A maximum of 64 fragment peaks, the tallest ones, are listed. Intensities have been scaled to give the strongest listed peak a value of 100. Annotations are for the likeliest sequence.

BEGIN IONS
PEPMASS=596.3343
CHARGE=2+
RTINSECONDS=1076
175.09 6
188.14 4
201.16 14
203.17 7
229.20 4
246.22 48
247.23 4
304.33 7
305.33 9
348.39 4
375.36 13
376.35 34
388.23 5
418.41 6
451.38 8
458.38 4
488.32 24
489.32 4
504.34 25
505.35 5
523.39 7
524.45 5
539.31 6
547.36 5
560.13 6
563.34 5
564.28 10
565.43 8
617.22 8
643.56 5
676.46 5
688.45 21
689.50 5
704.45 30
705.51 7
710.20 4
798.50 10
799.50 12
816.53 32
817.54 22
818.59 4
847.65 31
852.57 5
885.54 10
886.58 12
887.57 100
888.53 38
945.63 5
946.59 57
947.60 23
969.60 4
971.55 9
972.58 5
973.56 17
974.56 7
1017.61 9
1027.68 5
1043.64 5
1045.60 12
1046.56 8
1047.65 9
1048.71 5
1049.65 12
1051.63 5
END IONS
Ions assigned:
y1 +R	175.09
y2 +A	246.22
y3 +E	375.36
y4 +L	488.32
y6 +AE	688.45
y7 +Q	816.53
b1 +(itraq8)-A	376.35
b2 +Q	504.34
b4 +AE	704.45
b6 +LE	946.59
b7 +A	1017.61
y2-NH3	229.20
y7-H2O	798.50
a1	348.39
a3	547.36
a4	676.46
b5-H2O or y7-NH3	799.50
y4 iso1	489.32
b2 iso1	505.35
y6 iso1	689.50
b4 iso1	705.51
b6 iso1	947.60
Peptide: (itraq8)-AQAELEAR
Posterior probability: 99%
Mods: an iTRAQ 8-plex tag on the N-terminus | Elemental formula: C43[13C]7H86N15[15N]O17 | Observed mass: 1190.654 Da | Stretches of unproven order: A3-E4

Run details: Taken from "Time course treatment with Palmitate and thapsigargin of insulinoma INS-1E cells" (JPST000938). Sample origin: Rattus rattus. Experimental condition: material: INS-1E insulinoma cells; strain: INS-1E. Digestion was done with trypsin. Measured on LTQ Orbitrap Velos (CID). Fragment masses are of low resolution, good to about 0.5 m/z.